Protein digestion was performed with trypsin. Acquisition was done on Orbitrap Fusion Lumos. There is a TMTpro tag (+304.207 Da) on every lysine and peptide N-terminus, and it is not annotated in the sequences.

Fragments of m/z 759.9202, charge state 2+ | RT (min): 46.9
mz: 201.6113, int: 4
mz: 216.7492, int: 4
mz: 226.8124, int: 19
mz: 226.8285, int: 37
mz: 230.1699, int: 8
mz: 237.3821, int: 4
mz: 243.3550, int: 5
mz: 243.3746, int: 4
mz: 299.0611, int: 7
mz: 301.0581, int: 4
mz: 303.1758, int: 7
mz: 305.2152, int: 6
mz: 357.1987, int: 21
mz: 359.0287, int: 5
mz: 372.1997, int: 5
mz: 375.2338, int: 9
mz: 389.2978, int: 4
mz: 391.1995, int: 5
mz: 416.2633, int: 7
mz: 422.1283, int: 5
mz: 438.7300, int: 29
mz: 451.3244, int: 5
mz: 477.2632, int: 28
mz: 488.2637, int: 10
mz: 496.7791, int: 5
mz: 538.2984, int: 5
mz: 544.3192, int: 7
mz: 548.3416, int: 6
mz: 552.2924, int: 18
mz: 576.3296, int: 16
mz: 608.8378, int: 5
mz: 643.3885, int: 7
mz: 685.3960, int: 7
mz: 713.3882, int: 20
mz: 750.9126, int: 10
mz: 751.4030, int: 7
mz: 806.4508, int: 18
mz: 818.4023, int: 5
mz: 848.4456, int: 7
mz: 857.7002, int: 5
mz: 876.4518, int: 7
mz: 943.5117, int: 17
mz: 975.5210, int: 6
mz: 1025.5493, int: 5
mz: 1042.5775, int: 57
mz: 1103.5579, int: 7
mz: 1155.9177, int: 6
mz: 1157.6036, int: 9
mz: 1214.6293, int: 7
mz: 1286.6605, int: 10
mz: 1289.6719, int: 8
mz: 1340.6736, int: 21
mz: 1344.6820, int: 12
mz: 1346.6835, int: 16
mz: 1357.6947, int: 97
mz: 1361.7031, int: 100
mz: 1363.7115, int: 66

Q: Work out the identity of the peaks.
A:
* 303.1758 = y3
* 416.2633 = y4
* 544.3192 = y5
* 643.3885 = y6
* 806.4508 = y7
* 943.5117 = y8
* 1042.5775 = y9
* 1157.6036 = y10
* 477.2632 = b2
* 576.3296 = b3
* 713.3882 = b4
* 876.4518 = b5
* 438.7300 = b5²⁺
* 975.5210 = b6
* 488.2637 = b6²⁺
* 552.2924 = b7²⁺
* 608.8378 = b8²⁺
* 1025.5493 = y9-NH3
* 685.3960 = a4
* 750.9126 = parent-H2O²⁺
* 751.4030 = parent-NH3²⁺
* 391.1995 = internal-YVQ
* 305.2152 = whole tag

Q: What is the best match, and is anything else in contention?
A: GDVHYVQIGAR, probability 99%

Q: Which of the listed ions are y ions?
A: y3, y4, y5, y6, y7, y8, y9 and y10.

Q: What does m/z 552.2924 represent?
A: Identity of m/z 552.2924: b7²⁺ - the first 7 residues (GDVHYVQ), charge 2+.

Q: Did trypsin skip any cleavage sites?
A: Zero.

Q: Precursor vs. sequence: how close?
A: Error in ppm: -1.1 (calculated m/z 759.9210).